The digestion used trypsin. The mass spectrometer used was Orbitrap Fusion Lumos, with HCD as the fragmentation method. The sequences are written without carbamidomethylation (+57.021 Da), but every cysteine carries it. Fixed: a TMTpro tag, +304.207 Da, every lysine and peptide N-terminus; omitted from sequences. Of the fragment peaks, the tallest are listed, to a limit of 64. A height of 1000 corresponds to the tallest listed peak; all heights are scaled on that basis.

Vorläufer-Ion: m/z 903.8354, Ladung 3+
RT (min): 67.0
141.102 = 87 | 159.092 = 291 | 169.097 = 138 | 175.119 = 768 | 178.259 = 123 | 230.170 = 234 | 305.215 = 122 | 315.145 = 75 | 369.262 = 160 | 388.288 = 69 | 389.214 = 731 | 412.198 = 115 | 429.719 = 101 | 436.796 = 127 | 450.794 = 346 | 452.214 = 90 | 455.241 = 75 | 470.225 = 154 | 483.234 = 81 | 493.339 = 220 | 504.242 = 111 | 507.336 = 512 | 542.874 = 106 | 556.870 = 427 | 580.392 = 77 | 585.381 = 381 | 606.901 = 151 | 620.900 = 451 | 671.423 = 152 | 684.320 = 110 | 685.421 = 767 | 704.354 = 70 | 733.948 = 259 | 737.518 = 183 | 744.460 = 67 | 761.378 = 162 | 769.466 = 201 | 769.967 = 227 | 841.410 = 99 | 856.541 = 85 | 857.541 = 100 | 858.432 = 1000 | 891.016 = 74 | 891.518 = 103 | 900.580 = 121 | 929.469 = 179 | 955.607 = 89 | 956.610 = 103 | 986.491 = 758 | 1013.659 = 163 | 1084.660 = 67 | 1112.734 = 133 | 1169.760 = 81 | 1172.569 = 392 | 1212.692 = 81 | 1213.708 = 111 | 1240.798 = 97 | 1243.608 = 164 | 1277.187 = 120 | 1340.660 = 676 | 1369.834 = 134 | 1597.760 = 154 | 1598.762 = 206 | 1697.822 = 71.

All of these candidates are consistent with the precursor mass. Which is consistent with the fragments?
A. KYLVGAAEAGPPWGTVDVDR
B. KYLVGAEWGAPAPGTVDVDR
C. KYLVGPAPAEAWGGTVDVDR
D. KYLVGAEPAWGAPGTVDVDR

It's D: KYLVGAEPAWGAPGTVDVDR.

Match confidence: confident
Peaks accounted for: 141.102 (internal-PA-28), 159.092 (imm. W), 169.097 (internal-PA), 175.119 (y(1)), 305.215 (intact tag), 315.145 (internal-AWG), 369.262 (b(1)(2+)), 389.214 (y(3)), 412.198 (internal-PAWG), 429.719 (y(8)(2+)), 450.794 (b(2)(2+)), 470.225 (internal-PGTVD), 483.234 (internal-PAWGA), 504.242 (y(4)), 507.336 (b(3)(2+)), 556.870 (b(4)(2+)), 585.381 (b(5)(2+)), 620.900 (b(6)(2+)), 685.421 (b(7)(2+)), 704.354 (y(6)), 733.948 (b(8)(2+)), 737.518 (b(1)), 761.378 (y(7)), 769.466 (b(9)(2+)), 769.967 (b(9)(2+) isotope), 841.410 (y(8)-17), 858.432 (y(8)), 891.016 (b(11)(2+)), 891.518 (b(11)(2+) isotope), 900.580 (b(2)), 929.469 (y(9)), 986.491 (y(10)), 1013.659 (b(3)), 1112.734 (b(4)), 1169.760 (b(5)), 1172.569 (y(11)), 1240.798 (b(6)), 1243.608 (y(12)), 1340.660 (y(13)), 1369.834 (b(7)), 1597.760 (y(16)), 1598.762 (y(16) isotope)